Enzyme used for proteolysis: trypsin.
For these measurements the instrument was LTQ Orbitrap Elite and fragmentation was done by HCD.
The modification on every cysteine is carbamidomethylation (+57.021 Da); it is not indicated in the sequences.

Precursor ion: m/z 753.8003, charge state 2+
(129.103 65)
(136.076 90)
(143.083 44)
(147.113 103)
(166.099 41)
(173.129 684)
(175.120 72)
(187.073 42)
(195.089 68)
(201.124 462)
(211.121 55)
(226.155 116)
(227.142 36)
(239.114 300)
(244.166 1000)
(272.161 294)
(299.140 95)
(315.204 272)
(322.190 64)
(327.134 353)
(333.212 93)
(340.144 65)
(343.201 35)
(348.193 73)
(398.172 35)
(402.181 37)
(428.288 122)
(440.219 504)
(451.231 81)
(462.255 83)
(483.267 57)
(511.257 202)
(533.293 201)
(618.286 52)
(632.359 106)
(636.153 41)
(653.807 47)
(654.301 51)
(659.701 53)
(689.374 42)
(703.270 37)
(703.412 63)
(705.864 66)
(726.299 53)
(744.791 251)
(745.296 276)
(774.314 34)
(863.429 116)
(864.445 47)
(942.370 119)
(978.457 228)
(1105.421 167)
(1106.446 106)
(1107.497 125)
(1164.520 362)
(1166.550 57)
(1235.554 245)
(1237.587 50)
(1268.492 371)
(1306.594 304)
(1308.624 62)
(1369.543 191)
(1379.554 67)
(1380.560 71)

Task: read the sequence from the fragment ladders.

Charge 2+ and m/z 753.8003 put the neutral mass of the precursor at 1505.586 Da.

Beginning at water plus a proton (19.018), read the y ions from the C-terminus:
y1 175.120: +156.102 = R
y2 322.190: +147.070 = F
y3 451.231: +129.041 = E
y5 726.299: +275.068 = a gap, perhaps C(+57.02) + D
y7 942.370: +216.071 = a gap, perhaps D + T, or E + S
y8 1105.421: +163.051 = Y
y9 1268.492: +163.071 = Y
y10 1369.543: +101.051 = T
From the end of the y ladder to the whole peptide (MH+): 137.05 = H

Reading from the N-terminal end, the b series starts at a proton (1.007):
b2 239.114: +238.107 = a gap, perhaps H + T
b3 402.181: +163.067 = Y

That gives HTYY{216.071}{275.068}EFR; these steps do not settle the rest.

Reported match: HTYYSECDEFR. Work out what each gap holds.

SE weighs 216.075, for the gap of 216.071.
C[Carbamidomethyl]D weighs 275.058, for the gap of 275.068.
Its calculated mass is 1505.588 Da, and the precursor gives 1505.586.

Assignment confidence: high
Fragment ions: 175.120 = y1, 322.190 = y2, 451.231 = y3, 726.299 = y5, 942.370 = y7, 1105.421 = y8, 1268.492 = y9, 1369.543 = y10, 239.114 = b2, 402.181 = b3, 211.121 = a2, 744.791 = parent-H2O++, 745.296 = parent-NH3++, 136.076 = Imm-Y